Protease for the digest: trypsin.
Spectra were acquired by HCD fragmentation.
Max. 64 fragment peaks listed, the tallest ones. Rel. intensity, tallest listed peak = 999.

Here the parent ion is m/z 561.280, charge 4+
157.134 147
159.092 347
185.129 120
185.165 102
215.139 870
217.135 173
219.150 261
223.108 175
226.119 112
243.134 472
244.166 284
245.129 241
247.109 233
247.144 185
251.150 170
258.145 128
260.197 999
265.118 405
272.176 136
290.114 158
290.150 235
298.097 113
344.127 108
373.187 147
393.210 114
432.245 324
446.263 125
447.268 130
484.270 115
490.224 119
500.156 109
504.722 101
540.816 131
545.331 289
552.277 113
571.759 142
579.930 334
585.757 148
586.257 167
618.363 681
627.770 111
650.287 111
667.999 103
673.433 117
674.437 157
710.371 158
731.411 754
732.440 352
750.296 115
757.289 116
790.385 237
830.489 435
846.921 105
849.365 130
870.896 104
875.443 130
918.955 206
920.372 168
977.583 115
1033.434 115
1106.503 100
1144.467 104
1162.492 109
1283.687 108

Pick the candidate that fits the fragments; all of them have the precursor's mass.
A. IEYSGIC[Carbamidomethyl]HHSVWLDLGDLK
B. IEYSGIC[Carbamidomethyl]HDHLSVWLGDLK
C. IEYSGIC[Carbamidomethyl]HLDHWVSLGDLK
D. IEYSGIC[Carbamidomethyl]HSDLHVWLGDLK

D, namely IEYSGIC[Carbamidomethyl]HSDLHVWLGDLK. b and y ion matches: 9 for A, 11 for B, 9 for C and 14 for D.

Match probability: 99%
Annotation: 260.197 [y(2)] | 215.139 [a(2)] | 731.411 [y(6)] | 243.134 [b(2)] | 830.489 [y(7)] | 159.092 [imm(W)] | 432.245 [y(4)] | 545.331 [y(5)] | 790.385 [y(13)++] | 918.955 [y(16)++] | 251.150 [int LH] | 710.371 [y(12)++] | 540.816 [y(9)++] | 875.443 [y(15)++] | 258.145 [int SGI] | 484.270 [y(8)++] | 298.097 [int C[Carbamidomethyl]H] | 500.156 [int C[Carbamidomethyl]HSD] | 1162.492 [b(10)] | 846.921 [y(14)++] | 1144.467 [b(10)-H2O]